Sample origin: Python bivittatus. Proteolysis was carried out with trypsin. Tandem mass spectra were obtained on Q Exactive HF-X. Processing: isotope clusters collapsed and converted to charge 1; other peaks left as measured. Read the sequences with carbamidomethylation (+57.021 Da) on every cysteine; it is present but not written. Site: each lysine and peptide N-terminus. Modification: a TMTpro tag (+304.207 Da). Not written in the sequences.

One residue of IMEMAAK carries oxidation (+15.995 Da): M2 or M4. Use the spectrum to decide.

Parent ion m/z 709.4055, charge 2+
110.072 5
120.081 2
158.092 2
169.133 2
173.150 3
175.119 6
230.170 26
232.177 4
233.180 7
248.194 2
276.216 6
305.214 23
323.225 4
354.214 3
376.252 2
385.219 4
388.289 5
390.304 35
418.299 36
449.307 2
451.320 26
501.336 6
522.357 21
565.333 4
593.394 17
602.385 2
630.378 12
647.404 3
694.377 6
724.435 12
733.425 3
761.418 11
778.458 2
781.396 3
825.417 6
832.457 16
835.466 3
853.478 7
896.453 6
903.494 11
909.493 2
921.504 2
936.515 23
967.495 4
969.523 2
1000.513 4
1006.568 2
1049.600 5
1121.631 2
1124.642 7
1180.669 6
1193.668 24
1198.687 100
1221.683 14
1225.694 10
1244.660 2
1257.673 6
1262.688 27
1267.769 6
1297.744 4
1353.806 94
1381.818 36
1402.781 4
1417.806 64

Modification site M2, peptide IM[Oxidation]EMAAK. Take b3 at 694.377, y4 at 724.435 and y5 at 853.478: this evidence fits M2 and not M4.

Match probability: 99%
Annotated peaks:
  451.320 y1
  522.357 y2
  593.394 y3
  724.435 y4
  853.478 y5
  1000.513 y6
  418.299 b1
  565.333 b2
  694.377 b3
  825.417 b4
  896.453 b5
  967.495 b6
  835.466 y5-H2O
  936.515 y6-CH4SO
  501.336 b2-CH4SO
  630.378 b3-CH4SO
  761.418 b4-CH4SO
  832.457 b5-CH4SO
  903.494 b6-CH4SO
  390.304 a1
  1417.806 prec
  305.214 cleaved tag